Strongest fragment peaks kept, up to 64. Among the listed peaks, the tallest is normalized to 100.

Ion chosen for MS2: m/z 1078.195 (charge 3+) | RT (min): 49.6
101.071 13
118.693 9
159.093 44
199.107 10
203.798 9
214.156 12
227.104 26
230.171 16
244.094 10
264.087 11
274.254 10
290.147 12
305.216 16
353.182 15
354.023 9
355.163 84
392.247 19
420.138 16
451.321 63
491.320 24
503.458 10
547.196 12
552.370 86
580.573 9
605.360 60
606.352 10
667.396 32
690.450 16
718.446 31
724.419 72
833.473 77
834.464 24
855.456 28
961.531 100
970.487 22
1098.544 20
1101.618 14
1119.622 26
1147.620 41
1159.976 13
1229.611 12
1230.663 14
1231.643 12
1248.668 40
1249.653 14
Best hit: [+304.2071]-SVNLDQWTPEQIQC[+57.0215]MQDMGNTK[+304.2071] isolated at M+1
Match confidence: more likely than not, 80%
Other contenders: [+304.2071]-SVNLDQWTQEQIQC[+57.0215]MQEMGNGK[+304.2071] [less likely, 5%]
Annotated peaks (first sequence): 961.531 (b_6); 552.370 (y_2); 355.163 (int(PEQ)); 833.473 (b_5); 451.321 (y_1); 605.360 (b_3); 159.093 (imm. W); 1147.620 (b_7); 1248.668 (b_8); 718.446 (b_4); 1119.622 (a_7); 227.104 (int(PE)); 491.320 (b_2); 392.247 (b_1); 690.450 (a_4); 420.138 (int(QC[+57.0215]M)); 305.216 (cleaved tag); 1230.663 (b_8-H2O); 101.071 (imm. Q); 1231.643 (b_8-NH3); 244.094 (int(DQ)); 199.107 (int(TP))

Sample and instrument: Source organism: Mus musculus. Conditions of this sample: material: medial prefrontal cortex. Protein cleavage by trypsin. Tandem mass spectra were obtained on Orbitrap Fusion Lumos.